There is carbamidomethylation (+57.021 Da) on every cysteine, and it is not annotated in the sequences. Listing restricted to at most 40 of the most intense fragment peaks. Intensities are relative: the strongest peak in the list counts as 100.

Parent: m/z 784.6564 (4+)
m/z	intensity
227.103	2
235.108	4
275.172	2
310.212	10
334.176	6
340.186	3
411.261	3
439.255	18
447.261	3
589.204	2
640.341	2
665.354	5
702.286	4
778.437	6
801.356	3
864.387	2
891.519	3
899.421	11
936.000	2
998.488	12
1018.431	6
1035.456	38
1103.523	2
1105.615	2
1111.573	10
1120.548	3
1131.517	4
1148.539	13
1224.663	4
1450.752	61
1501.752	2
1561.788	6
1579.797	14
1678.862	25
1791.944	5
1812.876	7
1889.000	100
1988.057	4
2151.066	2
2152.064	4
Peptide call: YAVICQENGLVPIVEPEILVDGSHDIQK
Conf.: 99%
Modified residues: only the fixed ones; Formula: C139H223N35O45S; Calculated mass: 3134.5958 Da; Mass error: +0.2 ppm; Bond coverage: 17 of 27; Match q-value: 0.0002; Residues the ladder does not order: Y1-A2, C5-E7, N8-G9, P16-E17, D21-S23, H24-I26, Q27-K28
Identified fragments: [(227.103, "internal EP"), (235.108, "b2"), (275.172, "y2"), (310.212, "internal LVP"), (334.176, "b3"), (340.186, "internal PEI"), (439.255, "internal PIVE"), (447.261, "b4"), (640.341, "y5"), (665.354, "internal PIVEPE"), (864.387, "b7"), (899.421, "y8"), (936.000, "y17-H2O++"), (998.488, "y9"), (1018.431, "b9-NH3"), (1035.456, "b9"), (1111.573, "y10"), (1120.548, "a10"), (1131.517, "b10-NH3"), (1148.539, "b10"), (1224.663, "y11"), (1450.752, "y13"), (1561.788, "y14-H2O"), (1579.797, "y14"), (1678.862, "y15"), (1791.944, "y16"), (1889.000, "y17"), (1988.057, "y18")]

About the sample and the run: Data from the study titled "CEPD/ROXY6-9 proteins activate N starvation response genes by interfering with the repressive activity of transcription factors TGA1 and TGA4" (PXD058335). Sample origin: Arabidopsis thaliana. Conditions of this sample: strain: Col-0; material: root; treatment: biotin 150 µM, 1 h; extract: streptavidin pull-down of biotinylated proteins. Enzymatic digestion was performed using trypsin. Mass spectrometer: Q Exactive HF. These are deconvoluted peaks, so an ion of higher charge, the precursor included, can appear at its 1+ m/z.